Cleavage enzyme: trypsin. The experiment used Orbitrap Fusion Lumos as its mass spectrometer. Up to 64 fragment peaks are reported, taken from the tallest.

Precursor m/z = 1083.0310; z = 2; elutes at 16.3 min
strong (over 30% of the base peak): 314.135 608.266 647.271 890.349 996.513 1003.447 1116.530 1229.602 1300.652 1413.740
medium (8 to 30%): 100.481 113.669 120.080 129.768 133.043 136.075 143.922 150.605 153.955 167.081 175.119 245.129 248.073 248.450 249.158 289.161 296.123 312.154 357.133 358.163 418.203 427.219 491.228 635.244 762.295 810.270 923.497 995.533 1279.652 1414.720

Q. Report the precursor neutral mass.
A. The expression (m/z − 1.00728) × 2 evaluates to 2164.047 Da.

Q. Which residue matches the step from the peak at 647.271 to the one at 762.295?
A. The spacing comes out at 115.024. That corresponds to aspartate (D), residue mass 115.027.

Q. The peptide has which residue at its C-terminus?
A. The residue is arginine (R).

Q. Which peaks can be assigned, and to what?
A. y1 +R 175.119, y2 +N 289.161, y3 +E 418.203, y5 +ND 647.271, y6 +D 762.295, y7 +Q 890.349, y8 +L 1003.447, y9 +L 1116.530, y10 +I 1229.602, y11 +A 1300.652, y12 +L 1413.740, b5-H2O 635.244, a2 249.158, Imm-C(cam) 133.043, Imm-Y 136.075

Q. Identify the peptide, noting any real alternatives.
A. LYC[Carbamidomethyl]SEVLAILLQDNDENR
Estimated probability: 0.99
Competing matches: -

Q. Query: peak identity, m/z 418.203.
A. Identity of m/z 418.203: y3 - the last 3 residues (ENR), charge 1+.

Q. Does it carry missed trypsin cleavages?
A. No missed sites.

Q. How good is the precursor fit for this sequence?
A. The theoretical m/z is 1083.0308, which gives an error of +0.2 ppm.

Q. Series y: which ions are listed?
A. y1, y2, y3, y5, y6, y7, y8, y9, y10, y11 and y12.